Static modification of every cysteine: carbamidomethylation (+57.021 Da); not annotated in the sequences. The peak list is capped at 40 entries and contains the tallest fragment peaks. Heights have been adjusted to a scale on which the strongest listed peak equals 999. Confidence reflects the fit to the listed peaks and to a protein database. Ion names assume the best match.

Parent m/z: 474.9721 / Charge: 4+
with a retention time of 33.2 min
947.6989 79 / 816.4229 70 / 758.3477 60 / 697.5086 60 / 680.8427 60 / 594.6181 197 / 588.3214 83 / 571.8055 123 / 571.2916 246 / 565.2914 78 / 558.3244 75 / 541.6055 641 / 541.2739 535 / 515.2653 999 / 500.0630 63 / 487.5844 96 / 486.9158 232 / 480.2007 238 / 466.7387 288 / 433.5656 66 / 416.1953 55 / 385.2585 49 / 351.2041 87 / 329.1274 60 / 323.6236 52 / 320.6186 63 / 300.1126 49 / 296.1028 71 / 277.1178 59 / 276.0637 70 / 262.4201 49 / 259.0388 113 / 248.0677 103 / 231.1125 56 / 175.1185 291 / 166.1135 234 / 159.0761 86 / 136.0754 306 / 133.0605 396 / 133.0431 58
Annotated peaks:
175.12: y(1) +R
166.11: y(2)++ +R
588.32: y(5) +AGE
351.20: y(6)++ +I
466.74: y(8)++ +AC
515.27: y(9)++ +P
571.81: y(10)++ +I
486.92: y(12)+++ +CR
541.27: y(13)+++ +Y
594.62: y(14)+++ +C
276.06: b(2) +DC
571.29: y(5)-NH3
248.07: a(2)
329.13: internal PAC
416.20: internal ACIA
480.20: internal YCR
133.04: imm(C(cam))
136.08: imm(Y)
541.61: y(13)+++ isotope
Top candidate: DCYCRIPACIAGERR (confidence 99%)
Elemental formula: C76H125N27O24S3
Calculated mass: 1895.8553 Da
Precursor error: +2.1 ppm

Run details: The sample was obtained from Homo sapiens. Sample conditions: material: urine; method: MStern blot, Q Exactive, 75 min gradient, DDA. Fragmented by HCD.